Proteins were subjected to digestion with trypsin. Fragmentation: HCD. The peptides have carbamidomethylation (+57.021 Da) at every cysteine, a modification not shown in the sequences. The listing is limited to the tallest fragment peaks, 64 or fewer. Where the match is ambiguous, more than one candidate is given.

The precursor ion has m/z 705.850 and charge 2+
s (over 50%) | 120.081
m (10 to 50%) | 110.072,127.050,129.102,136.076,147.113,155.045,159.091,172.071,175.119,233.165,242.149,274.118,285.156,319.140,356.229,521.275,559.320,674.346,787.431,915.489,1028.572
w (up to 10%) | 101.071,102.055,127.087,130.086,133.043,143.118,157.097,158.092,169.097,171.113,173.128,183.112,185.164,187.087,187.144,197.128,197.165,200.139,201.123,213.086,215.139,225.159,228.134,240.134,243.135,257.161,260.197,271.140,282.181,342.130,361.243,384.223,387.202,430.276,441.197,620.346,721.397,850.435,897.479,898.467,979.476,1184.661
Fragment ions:
y(1) +K 147.113
y(2) +L 260.197
y(3) +T 361.243
y(4) +C 521.275
y(5) +V 620.346
y(6) +T 721.397
y(7) +E 850.435
y(8) +E 979.476
b(2) +GN 172.071
b(3) +F 319.140
y(1)-H2O 129.102
y(1)-NH3 130.086
b(2)-NH3 155.045
Imm-E 102.055
Imm-F 120.081
Imm-C(cam) 133.043
Interpretation: GNFLEETVCTLK [99%]
Chemical formula: C61H99N15O21S
Bond coverage: 10 of 11
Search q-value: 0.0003
Precursor neutral mass: 1409.685 Da
Order not fixed by the main ion series: G1-N2
Probably co-isolated: GGIGVIQIDEAALR/2 at m/z 706.40, with y(1) 175.119, b(3) 228.134, b(4) 285.156, b(5) 384.223, y(4) 430.276, y(5) 559.320, y(6) 674.346, y(7) 787.431, y(8) 915.489, y(9) 1028.572, y(11) 1184.661